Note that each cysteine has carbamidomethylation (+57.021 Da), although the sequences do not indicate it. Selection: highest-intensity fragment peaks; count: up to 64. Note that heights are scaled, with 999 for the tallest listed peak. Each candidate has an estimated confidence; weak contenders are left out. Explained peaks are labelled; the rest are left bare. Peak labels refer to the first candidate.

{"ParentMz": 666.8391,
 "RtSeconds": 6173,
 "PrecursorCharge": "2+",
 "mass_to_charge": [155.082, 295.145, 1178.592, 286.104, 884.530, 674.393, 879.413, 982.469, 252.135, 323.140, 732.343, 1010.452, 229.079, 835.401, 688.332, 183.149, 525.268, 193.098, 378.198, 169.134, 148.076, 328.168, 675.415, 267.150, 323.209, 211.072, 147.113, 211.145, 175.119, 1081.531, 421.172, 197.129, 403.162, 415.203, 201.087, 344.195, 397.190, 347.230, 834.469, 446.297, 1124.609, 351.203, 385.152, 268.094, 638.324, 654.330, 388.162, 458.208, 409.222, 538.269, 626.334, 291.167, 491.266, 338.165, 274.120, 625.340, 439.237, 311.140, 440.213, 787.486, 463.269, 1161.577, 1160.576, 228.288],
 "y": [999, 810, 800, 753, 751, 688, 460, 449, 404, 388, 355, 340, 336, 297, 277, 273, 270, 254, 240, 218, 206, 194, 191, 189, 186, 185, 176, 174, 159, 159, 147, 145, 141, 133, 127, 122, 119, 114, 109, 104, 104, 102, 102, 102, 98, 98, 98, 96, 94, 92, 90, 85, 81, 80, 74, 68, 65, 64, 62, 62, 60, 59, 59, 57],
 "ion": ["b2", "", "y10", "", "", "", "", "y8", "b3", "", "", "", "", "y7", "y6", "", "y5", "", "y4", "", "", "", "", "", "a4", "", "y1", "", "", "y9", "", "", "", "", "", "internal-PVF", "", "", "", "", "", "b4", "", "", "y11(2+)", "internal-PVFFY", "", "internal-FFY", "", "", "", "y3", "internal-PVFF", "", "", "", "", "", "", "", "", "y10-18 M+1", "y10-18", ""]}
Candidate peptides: {"GPPVFFYFSGSK": "near certain"}
PTMs: none; Molecular formula: C67H89N13O16; Calculated mass: 1331.6550 Da; Precursor error: +6.5 ppm; Share of listed intensity explained: 35%; Backbone bonds with an ion: 10 of 11; Neutral mass: 1331.664 Da; Residues whose order the peaks leave open: G10-S11

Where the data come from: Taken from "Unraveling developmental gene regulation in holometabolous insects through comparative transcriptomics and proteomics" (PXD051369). Taxonomy: Bombyx mori. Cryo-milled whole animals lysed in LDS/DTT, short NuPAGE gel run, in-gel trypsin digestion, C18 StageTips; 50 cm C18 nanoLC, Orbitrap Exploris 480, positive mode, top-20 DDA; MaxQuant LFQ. Experimental condition: material: whole animal; time: pupa, day 3 post-pupation; stage: pupa. Protease for the digest: trypsin. MS instrument: Orbitrap Exploris 480 | fragmentation: HCD.